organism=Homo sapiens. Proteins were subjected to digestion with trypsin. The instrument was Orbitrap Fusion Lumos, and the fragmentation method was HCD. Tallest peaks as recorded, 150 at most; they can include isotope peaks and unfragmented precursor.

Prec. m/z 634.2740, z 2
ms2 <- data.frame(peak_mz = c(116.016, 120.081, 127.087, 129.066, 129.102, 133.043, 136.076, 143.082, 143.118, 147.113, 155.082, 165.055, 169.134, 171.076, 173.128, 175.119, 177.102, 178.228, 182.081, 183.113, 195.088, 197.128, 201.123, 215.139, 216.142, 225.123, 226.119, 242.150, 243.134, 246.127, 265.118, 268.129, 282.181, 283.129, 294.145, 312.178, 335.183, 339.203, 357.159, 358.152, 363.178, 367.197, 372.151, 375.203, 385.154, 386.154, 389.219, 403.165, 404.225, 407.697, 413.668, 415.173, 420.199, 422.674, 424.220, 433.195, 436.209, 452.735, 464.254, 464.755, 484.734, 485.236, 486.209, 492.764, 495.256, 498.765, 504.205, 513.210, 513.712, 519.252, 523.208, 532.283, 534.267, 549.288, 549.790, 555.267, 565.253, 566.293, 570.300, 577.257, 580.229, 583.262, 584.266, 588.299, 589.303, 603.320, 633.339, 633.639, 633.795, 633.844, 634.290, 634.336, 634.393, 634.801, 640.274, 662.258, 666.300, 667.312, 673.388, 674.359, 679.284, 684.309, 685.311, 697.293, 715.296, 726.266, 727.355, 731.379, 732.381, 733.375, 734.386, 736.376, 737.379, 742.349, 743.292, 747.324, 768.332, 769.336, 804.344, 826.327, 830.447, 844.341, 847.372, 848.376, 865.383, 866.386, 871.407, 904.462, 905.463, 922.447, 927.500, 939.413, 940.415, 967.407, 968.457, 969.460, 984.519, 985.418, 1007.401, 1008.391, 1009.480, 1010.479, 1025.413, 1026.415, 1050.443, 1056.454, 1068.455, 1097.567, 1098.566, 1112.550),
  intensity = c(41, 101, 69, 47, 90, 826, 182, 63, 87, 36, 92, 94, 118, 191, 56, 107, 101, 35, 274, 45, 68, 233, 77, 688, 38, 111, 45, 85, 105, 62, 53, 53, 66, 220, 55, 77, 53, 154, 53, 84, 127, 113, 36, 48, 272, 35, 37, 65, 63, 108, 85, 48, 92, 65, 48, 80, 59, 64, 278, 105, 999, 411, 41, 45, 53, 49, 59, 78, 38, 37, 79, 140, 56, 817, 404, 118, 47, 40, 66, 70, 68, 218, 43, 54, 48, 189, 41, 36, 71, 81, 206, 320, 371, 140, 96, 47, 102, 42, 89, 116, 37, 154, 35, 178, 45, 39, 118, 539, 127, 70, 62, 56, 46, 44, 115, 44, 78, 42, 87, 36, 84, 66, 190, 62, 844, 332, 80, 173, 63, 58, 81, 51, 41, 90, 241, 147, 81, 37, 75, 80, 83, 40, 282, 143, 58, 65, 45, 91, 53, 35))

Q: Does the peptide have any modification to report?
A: Yep: carbamidomethylation on C3.

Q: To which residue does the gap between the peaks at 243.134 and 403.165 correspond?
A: The separation is 160.031, consistent with cysteine (C) with carbamidomethylation at residue mass 160.031.

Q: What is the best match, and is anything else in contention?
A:
1. EIC[Carbamidomethyl]PAGHGYTY - firm, 99%

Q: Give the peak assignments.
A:
immonium C(cam)	133.043
immonium Y	136.076
y1	182.081
a2	215.139
a2 iso1	216.142
b2-18	225.123
PAG internal	226.119
b2	243.134
y2-18	265.118
y2	283.129
HGY internal	358.152
PAGH internal	363.178
b3-18	385.154
b3-18 iso1	386.154
b3	403.165
GHGY internal	415.173
PAGHG internal	420.199
y8^2	433.195
y9-18^2	504.205
y9^2	513.210
y9^2 iso1	513.712
PAGHGY internal	583.262
PAGHGY internal iso1	584.266
y5	640.274
y6-18	679.284
y6	697.293
b7-18	747.324
y7	768.332
y7 iso1	769.336
b8-18	804.344
y8-18	847.372
y8-18 iso1	848.376
y8	865.383
y8 iso1	866.386
b9-18	967.407
b9	985.418
y9-18	1007.401
y9	1025.413
y9 iso1	1026.415
b10-18	1068.455